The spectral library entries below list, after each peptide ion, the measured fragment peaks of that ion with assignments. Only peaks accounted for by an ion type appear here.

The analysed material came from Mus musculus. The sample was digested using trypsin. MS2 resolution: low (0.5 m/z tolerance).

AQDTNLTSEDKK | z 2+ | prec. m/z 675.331
```text
1) [275.23, 250] y2
2) [315.24, 106] b3
3) [390.28, 91] y3
4) [416.23, 78] b4
5) [518.44, 261] y9 2+
6) [519.31, 77] y4
7) [576.04, 520] y10 2+
8) [606.28, 359] y5
9) [607.38, 136] y5 isotope
10) [626.38, 97] b6-NH3
11) [640.00, 220] y11 2+
12) [643.38, 246] b6
13) [666.62, 815] prec-H2O 2+
14) [689.49, 77] y6-H2O
15) [707.37, 624] y6
16) [708.47, 315] y6 isotope
17) [744.49, 88] b7
18) [820.50, 340] y7
19) [821.53, 116] y7 isotope
20) [934.58, 340] y8
21) [935.61, 147] y8 isotope
22) [1035.59, 540] y9
23) [1036.58, 264] y9 isotope
24) [1057.57, 73] b10-H2O
25) [1075.47, 471] b10
26) [1076.44, 198] b10 isotope
27) [1132.61, 137] y10-H2O
28) [1150.62, 999] y10
29) [1151.61, 426] y10 isotope
30) [1203.66, 83] b11
```
How sure: firm